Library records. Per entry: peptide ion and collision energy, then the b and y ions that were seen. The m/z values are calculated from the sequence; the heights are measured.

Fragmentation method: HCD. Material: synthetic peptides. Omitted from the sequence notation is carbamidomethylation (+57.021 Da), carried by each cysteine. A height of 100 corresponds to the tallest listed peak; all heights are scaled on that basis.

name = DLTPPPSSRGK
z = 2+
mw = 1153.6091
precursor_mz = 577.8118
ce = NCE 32
M/Z  Relative intensity  Ion
229.118  17  b2
316.180  5  y6^2
330.166  7  b3
364.706  32  y7^2
413.233  100  y8^2
463.756  7  y9^2
631.352  15  y6
728.405  21  y7
825.458  34  y8
926.505  2  y9
//

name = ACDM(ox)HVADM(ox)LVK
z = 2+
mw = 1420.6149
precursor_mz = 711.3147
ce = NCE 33
M/Z  Relative intensity  Ion
147.113  100  y1
232.075  43  b2
246.181  65  y2
347.102  54  b3
359.265  19  y3
458.668  34  b8^2
464.750  16  y8^2
494.137  13  b4
506.301  25  y4
532.186  61  b9^2
538.267  7  y9^2
595.781  5  y10^2
621.328  12  y5
631.196  48  b5
675.796  7  y11^2
692.365  63  y6
730.265  45  b6
791.433  46  y7
801.302  21  b7
916.329  47  b8
928.492  27  y8
1063.364  39  b9
1176.448  18  b10
1275.517  6  b11
//

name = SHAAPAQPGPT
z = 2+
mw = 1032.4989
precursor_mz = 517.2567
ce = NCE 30
M/Z  Relative intensity  Ion
120.066  4  y1
217.118  76  y2
225.098  10  b2
274.140  13  y3
296.135  15  b3
332.164  9  b7^2
367.172  44  b4
371.193  100  y4
499.251  6  y5
535.262  10  b6
663.321  59  b7
817.395  16  b9
//

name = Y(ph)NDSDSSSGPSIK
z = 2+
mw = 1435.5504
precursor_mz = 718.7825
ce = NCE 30
M/Z  Relative intensity  Ion
147.113  19  y1
260.197  10  y2
347.229  3  y3
358.080  67  b2
444.282  23  y4
473.107  18  b3
501.303  42  y5
560.139  4  b4
588.335  32  y6
675.166  3  b5
675.367  43  y7
762.399  65  y8
877.426  55  y9
964.458  72  y10
1079.485  100  y11
1193.528  4  y12
//

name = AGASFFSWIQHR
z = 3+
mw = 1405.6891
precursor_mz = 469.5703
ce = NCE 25
M/Z  Relative intensity  Ion
129.066  36  b2
175.119  9  y1
200.103  13  b3
277.164  2  y4^2
287.135  5  b4
312.178  12  y2
370.204  5  y5^2
413.720  12  y6^2
440.236  26  y3
487.254  41  y7^2
553.320  28  y4
560.788  46  y8^2
604.304  79  y9^2
639.823  60  y10^2
668.333  100  y11^2
739.400  20  y5
826.432  37  y6
973.500  20  y7
//

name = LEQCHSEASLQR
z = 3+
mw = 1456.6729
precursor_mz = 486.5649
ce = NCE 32
M/Z  Relative intensity  Ion
175.119  37  y1
243.134  48  b2
303.178  19  y2
334.645  3  b5^2
416.262  19  y3
442.682  3  b7^2
464.236  60  y8^2
503.294  51  y4
544.251  52  y9^2
574.331  64  y5
608.280  25  y10^2
668.282  1  b5
672.802  87  y11^2
703.373  40  y6
790.405  100  y7
927.464  45  y8
1087.495  13  y9
//

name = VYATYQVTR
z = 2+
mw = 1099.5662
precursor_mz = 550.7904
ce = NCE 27
M/Z  Relative intensity  Ion
175.119  2  y1
263.139  41  b2
276.167  3  y2
333.682  1  y5^2
334.176  10  b3
375.235  4  y3
384.206  1  y6^2
419.725  2  y7^2
435.224  2  b4
501.256  5  y8^2
503.294  10  y4
666.357  18  y5
767.405  34  y6
838.442  100  y7
1001.505  14  y8
//